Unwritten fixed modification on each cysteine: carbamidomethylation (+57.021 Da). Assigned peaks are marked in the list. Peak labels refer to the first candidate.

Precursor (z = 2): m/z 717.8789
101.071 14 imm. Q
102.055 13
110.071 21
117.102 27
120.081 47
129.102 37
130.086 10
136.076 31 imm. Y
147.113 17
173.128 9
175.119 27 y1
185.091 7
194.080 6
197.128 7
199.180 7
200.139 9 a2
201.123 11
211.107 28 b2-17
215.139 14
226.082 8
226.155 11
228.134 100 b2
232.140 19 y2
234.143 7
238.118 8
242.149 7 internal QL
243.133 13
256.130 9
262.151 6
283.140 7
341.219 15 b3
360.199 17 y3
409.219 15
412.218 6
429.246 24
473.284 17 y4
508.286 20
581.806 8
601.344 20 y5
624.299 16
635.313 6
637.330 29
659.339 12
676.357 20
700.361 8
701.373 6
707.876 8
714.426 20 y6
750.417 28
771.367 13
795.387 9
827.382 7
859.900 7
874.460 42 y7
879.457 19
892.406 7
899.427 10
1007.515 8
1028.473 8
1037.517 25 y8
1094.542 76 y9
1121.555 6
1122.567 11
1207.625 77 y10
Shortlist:
- VQLGYCLQLQGR [firm, 99%]
Chemical formula: C62H103N19O18S
Calculated monoisotopic mass: 1433.7449 Da
Error: -1.2 ppm
Intensity explained: 47%
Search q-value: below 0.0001
Residues whose order the peaks leave open: V1-Q2
Probably co-isolated: DGPKPEFQENQEIEVFSR (3+), giving y2 262.151, y3 409.219, y4 508.286, b6 624.299, y5 637.330, y6 750.417, b7 771.367, y7 879.457, b8 899.427, y8 1007.515, b9 1028.473, y9 1121.555

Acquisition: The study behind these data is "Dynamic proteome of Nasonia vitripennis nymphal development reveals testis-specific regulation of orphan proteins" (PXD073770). Species of origin: Nasonia vitripennis. Proteolysis was carried out with trypsin. Mass spectrometer used: Q Exactive HF.